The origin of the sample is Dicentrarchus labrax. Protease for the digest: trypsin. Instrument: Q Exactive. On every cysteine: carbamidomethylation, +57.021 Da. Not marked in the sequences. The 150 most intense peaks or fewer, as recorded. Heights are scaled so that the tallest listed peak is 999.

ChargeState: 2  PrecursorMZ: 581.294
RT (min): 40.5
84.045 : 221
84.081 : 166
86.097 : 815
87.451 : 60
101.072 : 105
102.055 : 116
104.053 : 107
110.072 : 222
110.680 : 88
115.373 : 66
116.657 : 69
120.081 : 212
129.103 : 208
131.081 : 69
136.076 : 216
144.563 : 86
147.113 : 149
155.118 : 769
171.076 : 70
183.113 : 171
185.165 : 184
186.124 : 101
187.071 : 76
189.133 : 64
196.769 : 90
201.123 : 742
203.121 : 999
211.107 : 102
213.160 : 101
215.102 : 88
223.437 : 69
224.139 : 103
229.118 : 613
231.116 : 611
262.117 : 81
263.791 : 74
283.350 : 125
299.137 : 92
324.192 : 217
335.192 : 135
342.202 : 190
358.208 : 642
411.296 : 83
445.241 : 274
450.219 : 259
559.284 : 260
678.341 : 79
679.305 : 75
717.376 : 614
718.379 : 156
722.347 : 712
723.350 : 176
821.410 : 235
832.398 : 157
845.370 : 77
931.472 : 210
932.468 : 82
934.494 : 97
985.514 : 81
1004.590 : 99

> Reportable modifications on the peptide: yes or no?
Negative.

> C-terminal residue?
That is lysine (K).

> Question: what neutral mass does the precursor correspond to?
With 1.00728 as the proton mass, (m/z − 1.00728) × 2 = 1160.573 Da.

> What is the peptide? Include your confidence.
VMVDPAVDTSK
P(correct): 99%

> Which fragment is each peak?
immonium K-NH3 (84.08); immonium M (104.05); y1-H2O (129.10); y1 (147.11); a2 (203.12); b2 (231.12); y3 (335.19); y4 (450.22); y7 (717.38); y8 (832.40); y9 (931.47); y9 iso1 (932.47)
Another precursor seems to contribute: EVLVYNSPGGK/2 at m/z 581.81, with b2 (229.12); b3 (342.20); y4 (358.21); y5 (445.24); y6 (559.28); b6 (718.38); y7 (722.35); y8 (821.41); y9 (934.49)